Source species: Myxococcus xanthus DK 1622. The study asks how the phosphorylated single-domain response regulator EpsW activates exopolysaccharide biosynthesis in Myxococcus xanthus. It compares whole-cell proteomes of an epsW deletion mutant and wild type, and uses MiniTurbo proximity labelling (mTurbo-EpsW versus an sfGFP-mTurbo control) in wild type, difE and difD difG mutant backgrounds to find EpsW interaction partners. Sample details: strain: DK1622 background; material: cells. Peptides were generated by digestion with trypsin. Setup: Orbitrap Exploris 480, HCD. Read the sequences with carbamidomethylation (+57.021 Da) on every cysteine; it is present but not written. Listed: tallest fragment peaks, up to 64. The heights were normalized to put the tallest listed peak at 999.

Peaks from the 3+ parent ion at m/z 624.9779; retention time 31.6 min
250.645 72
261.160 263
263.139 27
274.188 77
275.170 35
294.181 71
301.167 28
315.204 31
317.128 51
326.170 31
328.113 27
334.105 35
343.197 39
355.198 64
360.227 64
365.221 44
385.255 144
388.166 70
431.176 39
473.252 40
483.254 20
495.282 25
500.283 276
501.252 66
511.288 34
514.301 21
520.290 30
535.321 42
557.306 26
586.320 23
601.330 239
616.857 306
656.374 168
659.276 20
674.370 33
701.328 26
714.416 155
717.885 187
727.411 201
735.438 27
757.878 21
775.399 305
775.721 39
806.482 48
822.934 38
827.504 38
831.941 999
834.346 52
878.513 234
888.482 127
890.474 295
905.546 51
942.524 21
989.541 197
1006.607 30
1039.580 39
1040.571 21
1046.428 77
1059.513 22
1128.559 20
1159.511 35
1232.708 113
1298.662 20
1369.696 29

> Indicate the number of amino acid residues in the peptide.
The peptide has 17 residues.

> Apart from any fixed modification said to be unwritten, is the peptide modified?
No reportable modification.

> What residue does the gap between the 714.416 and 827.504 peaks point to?
The residue matching the gap of 113.088 is leucine or isoleucine (L/I), residue mass 113.084.

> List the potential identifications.
MGQAISMDPDLLTPEVR
Chance of being right: 99%

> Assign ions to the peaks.
274.19 y(2), 500.28 y(4), 250.65 y(4)++, 601.33 y(5), 301.17 y(5)++, 714.42 y(6), 827.50 y(7), 942.52 y(8), 1039.58 y(9), 520.29 y(9)++, 317.13 b(3), 388.17 b(4), 501.25 b(5), 834.35 b(8), 1046.43 b(10), 1159.51 b(11), 483.25 y(4)-NH3, 511.29 y(9)-H2O++, 473.25 a(5), 326.17 internal PDL, 328.11 internal DPD, 334.11 internal SMD
Probable second peptide in the scan: FLVYAGVDPLR (2+, m/z 625.35): 261.16 b(2), 360.23 b(3), 385.26 y(3), 656.37 y(6), 727.41 y(7), 890.47 y(8), 989.54 y(9)